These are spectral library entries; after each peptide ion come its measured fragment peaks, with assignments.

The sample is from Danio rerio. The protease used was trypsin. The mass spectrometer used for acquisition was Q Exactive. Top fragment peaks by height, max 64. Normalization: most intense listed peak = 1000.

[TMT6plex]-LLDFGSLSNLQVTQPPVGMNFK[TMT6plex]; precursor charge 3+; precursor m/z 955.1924
[120.081,91] imm(F)
[169.134,206]
[182.130,71]
[183.113,81]
[202.083,188] internal SN
[228.190,52]
[230.171,345] whole tag
[242.150,81] internal LQ
[254.150,63] internal PVG
[266.220,59]
[270.146,77]
[311.172,96]
[315.167,212] internal LSN
[315.260,88] a1
[318.109,55]
[343.255,232] b1
[351.204,60] internal PPVG
[356.194,57] internal NLQ
[376.277,192] y1
[511.289,62] y7++
[523.346,338] y2
[531.806,66]
[559.816,400] y8++
[571.366,783] b3
[637.390,354] y3
[645.372,268]
[715.363,69]
[718.436,241] b4
[768.428,206] y4
[775.458,342] b5
[825.451,489] y5
[834.493,92] a6
[844.477,546] y13++
[862.491,700] b6
[924.518,66] y6
[947.573,71] a7
[957.564,99] b7-H2O
[975.573,294] b7
[1021.574,556] y7
[1044.599,260] b8-H2O
[1062.603,195] b8
[1118.626,1000] y8
[1158.627,89]
[1176.648,501] b9
[1289.737,183] b10
Estimated confidence: 99%

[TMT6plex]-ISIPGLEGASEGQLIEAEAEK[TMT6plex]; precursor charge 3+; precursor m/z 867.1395
[136.076,302]
[230.171,671] whole tag
[252.370,172]
[343.254,167] b1
[367.955,162]
[376.276,618] y1
[430.286,993] b2
[515.375,241] a3
[543.370,1000] b3
[576.355,543] y3
[697.446,503] b5
[705.399,188] y4
[729.401,542]
[776.435,298] y5
[810.525,697] b6
[905.480,232] y6
[950.421,208]
[1166.499,198]
Estimated confidence: 99%

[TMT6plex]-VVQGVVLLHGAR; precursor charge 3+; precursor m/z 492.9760
[110.072,707] imm(H)
[230.171,502] whole tag
[329.239,421] b1
[353.127,197]
[428.308,159] b2
[440.237,169] y4
[445.334,420]
[553.322,164] y5
[556.368,190] b3
[613.390,1000] b4
[666.407,149] y6
[712.458,212] b5
[818.513,154]
Estimated confidence: 99%